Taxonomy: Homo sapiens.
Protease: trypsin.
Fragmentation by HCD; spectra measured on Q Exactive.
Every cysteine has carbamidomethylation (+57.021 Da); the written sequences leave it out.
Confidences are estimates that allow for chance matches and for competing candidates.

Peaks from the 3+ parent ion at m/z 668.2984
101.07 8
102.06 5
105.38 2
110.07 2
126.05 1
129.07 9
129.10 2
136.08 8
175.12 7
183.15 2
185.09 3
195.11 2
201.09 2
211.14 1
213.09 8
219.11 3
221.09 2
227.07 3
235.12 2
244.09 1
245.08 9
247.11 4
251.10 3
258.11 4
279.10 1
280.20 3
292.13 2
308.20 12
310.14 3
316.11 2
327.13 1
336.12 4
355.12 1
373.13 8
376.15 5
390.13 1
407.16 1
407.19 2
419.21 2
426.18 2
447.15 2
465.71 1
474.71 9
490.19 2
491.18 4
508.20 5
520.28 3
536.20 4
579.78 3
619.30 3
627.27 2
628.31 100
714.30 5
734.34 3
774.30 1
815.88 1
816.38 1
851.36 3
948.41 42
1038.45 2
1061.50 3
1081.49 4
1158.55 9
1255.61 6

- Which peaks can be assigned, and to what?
  y1 +R: 175.12
y5: 627.27
y6 +S: 714.30
y7 +H: 851.36
y7++: 426.18
y8 +P: 948.41
y8++: 474.71
y9 +I: 1061.50
y10 +P: 1158.55
y10++: 579.78
y11 +P: 1255.61
y11++: 628.31
y13++ +PD: 734.34
y14++ +Y: 815.88
b2 +GA: 129.07
b3 +E: 258.11
b4 +D: 373.13
b5 +Y: 536.20
y8-H2O++: 465.71
y11-H2O++: 619.30
b4-H2O: 355.12
a2: 101.07
a5: 508.20
internal PI-CO: 183.15
internal PD-CO: 185.09
internal PP: 195.11
internal AE: 201.09
internal PI: 211.14
internal PD: 213.09
internal ED-H2O: 227.07
internal PH: 235.12
internal ED: 245.08
internal SY: 251.10
internal DY: 279.10
internal PPI: 308.20
internal PDP: 310.14
internal AED: 316.11
internal DYP: 376.15
internal PDPP: 407.19
internal DYPD: 491.18
internal PDPPI: 520.28
immonium E: 102.06
immonium H: 110.07
immonium Y: 136.08
y14++ 13C: 816.38

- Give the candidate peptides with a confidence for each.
  GAEDYPDPPIPHSYSSDR (0.99)